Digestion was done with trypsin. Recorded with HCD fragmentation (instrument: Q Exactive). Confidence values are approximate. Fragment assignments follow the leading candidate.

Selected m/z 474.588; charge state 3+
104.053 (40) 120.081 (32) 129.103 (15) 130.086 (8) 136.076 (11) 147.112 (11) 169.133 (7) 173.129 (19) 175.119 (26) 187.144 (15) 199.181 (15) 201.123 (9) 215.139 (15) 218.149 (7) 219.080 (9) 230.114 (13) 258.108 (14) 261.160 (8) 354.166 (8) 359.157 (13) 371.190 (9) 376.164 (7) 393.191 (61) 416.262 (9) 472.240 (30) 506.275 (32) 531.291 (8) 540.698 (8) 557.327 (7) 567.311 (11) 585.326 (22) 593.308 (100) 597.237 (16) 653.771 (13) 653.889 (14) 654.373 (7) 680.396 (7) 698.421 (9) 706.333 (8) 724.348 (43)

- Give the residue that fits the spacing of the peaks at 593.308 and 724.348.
  Spacing 131.040 -> methionine (M), residue mass 131.040.

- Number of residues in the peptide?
  Peptide length = 12 residues.

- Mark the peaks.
  104.053: immonium M
173.129: SL-CO internal
175.119: y1
187.144: a2
201.123: SL internal
215.139: b2
219.080: MS internal
230.114: TQ internal
258.108: QE internal
354.166: y6-NH3^2
359.157: TQE internal
371.190: QEL internal
376.164: y3-NH3
393.191: y3
472.240: b4
506.275: y4
557.327: a5
567.311: b5-H2O
585.326: b5
593.308: y5
680.396: b6-H2O
706.333: y6-H2O
724.348: y6

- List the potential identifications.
  LTQELLMSLSMR 0.99

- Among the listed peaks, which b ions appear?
  b2, b4 and b5.

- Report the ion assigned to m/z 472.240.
  That's b4 at m/z 472.240, in other words the first 4 residues (LTQE), charge 1+.